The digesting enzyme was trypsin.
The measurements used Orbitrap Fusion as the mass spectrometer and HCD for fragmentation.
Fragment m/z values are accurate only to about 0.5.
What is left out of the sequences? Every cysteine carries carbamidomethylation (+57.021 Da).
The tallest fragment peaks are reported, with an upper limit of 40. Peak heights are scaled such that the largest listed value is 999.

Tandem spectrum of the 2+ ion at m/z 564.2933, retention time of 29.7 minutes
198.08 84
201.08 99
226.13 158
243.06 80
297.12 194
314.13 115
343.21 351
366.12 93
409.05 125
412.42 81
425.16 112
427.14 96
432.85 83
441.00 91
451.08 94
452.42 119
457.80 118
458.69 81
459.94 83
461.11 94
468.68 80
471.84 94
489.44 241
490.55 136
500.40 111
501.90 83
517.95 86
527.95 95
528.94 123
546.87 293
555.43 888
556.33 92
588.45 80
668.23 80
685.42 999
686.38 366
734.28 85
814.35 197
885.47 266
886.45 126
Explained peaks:
m/z 588.45: y5
m/z 685.42: y6 +P
m/z 343.21: y6 2+
m/z 814.35: y7 +E
m/z 885.47: y8 +A
m/z 500.40: y9 2+ +N
m/z 243.06: b2 +QN
m/z 314.13: b3 +A
m/z 668.23: y6-NH3
m/z 226.13: b2-NH3
m/z 297.12: b3-NH3
m/z 425.16: b4-H2O
m/z 555.43: p-H2O 2+
m/z 686.38: y6 isotope
m/z 886.45: y8 isotope
Candidate: QNAEPVINSR
Confidence: confident
Calculated monoisotopic mass: 1126.5731 Da; Mass error: -0.9 ppm; Share of listed intensity explained: 60%; Bond coverage: 5 of 9; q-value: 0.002; Residues the ladder does not order: V6-R10